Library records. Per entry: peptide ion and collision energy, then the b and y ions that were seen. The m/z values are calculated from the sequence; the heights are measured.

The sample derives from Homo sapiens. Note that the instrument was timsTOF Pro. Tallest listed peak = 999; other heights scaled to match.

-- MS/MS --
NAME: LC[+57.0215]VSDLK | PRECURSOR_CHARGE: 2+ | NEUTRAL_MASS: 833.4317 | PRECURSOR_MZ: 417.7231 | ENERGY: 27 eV
m/z       rel. int. annotation
-----------------------------
260.197   536       y2
274.122   375       b2
375.224   525       y3
462.256   370       y4
561.324   999       y5
721.355   572       y6

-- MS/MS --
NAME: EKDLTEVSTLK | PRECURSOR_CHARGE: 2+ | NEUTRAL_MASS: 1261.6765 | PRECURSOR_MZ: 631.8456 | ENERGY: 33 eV
m/z       rel. int. annotation
-----------------------------
258.145   595       b2
361.245   606       y3
373.172   640       b3
448.277   791       y4
547.345   724       y5
587.304   488       b5
676.388   326       y6
716.346   471       b6
777.435   999       y7
890.519   954       y8
902.447   236       b8
1003.494  634       b9
1005.546  342       y9

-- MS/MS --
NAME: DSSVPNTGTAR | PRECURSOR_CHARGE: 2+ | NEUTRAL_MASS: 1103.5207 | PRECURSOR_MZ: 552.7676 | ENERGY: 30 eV
m/z       rel. int. annotation
-----------------------------
290.098   324       b3
404.225   372       y4
505.273   108       y5
619.316   484       y6
716.369   999       y7
758.332   480       b8
815.437   402       y8
902.469   246       y9

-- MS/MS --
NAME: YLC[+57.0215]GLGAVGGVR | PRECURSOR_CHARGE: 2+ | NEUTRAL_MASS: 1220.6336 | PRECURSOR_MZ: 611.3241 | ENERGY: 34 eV
m/z       rel. int. annotation
-----------------------------
277.155   279       b2
388.230   477       y4
437.185   266       b3
487.299   474       y5
494.207   378       b4
558.336   455       y6
615.357   807       y7
728.441   346       y8
785.463   999       y9
945.493   695       y10
1058.578  199       y11

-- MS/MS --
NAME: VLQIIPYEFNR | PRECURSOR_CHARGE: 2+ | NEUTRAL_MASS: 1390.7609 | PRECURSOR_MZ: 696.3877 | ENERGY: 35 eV
m/z       rel. int. annotation
-----------------------------
341.218   874       b3
436.230   317       y3
454.302   327       b4
567.386   375       b5
728.336   183       y5
825.389   999       y6
938.473   399       y7
1051.557  682       y8
1179.616  235       y9